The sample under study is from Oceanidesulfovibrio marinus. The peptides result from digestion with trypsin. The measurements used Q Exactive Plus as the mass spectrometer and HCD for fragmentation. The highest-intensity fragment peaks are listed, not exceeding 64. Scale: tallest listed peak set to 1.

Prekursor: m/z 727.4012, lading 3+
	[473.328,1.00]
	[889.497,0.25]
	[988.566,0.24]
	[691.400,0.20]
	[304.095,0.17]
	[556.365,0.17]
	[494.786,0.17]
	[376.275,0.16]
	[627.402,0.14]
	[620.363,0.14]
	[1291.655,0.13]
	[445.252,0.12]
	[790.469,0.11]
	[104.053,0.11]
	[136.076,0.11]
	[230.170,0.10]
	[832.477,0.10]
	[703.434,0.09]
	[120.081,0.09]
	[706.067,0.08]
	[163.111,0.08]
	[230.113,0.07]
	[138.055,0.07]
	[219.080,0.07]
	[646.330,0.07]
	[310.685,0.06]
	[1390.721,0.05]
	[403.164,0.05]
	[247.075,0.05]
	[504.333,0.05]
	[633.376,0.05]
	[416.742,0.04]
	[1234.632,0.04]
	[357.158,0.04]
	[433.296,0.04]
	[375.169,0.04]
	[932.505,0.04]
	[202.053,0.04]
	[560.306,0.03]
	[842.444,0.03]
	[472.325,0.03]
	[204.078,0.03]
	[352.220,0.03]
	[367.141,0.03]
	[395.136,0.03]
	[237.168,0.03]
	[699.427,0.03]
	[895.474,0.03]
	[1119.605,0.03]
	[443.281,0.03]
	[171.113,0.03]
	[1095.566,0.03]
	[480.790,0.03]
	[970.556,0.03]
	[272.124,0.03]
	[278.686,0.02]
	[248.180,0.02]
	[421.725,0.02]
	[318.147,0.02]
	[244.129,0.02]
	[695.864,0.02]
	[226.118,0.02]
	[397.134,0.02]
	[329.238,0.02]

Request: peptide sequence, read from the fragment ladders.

The neutral mass is 2179.182 Da for the 3+ precursor at m/z 727.4012.

y ladder (C-terminus first), start = water + proton (19.018):
y1 376.275: +357.257 = K(+229.16)
y2 473.328: +97.053 = P
y3 620.363: +147.035 = M(+15.99)
y4 691.400: +71.037 = A
y5 790.469: +99.069 = V
From the last y ion to the intact peptide (MH+): 1389.72 = an open gap

Start at 1.007 (a proton) and follow the b series from the N-terminus:
b1 329.238: +328.231 = V with the terminal +229.16
b2 443.281: +114.043 = N
b3 556.365: +113.084 = L/I
b4 703.434: +147.069 = F
b5 832.477: +129.043 = E
b6 889.497: +57.020 = G
b7 988.566: +99.069 = V
b8 1119.605: +131.039 = M
b9 1234.632: +115.027 = D
b10 1291.655: +57.023 = G
b11 1390.721: +99.066 = V

So the match is (+229.16)-VNIFEGVMDGVVAM(+15.99)PK(+229.16), and its mass works out to 2179.179 Da. The steps do not tell L from I, so the letters chosen there are not shown by the ladders.

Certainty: 99%
Fragment annotation: y1 376.275 | y2 473.328 | y2++ 237.168 | y3 620.363 | y3++ 310.685 | y4 691.400 | y5 790.469 | b1 329.238 | b2 443.281 | b3 556.365 | b4 703.434 | b5 832.477 | b6 889.497 | b7 988.566 | b8 1119.605 | b9 1234.632 | b10 1291.655 | b11 1390.721 | y3-CH4SO++ 278.686 | y4-CH4SO 627.402 | b7-H2O 970.556 | p-CH4SO+++ 706.067 | internal VA 171.113 | internal AM(+15.99) 219.080 | internal MD 247.075 | internal DGV 272.124 | internal MDG 304.095 | internal VAM(+15.99) 318.147 | internal GVMD 403.164 | Imm-M 104.053 | Imm-F 120.081 | cleaved tag 230.170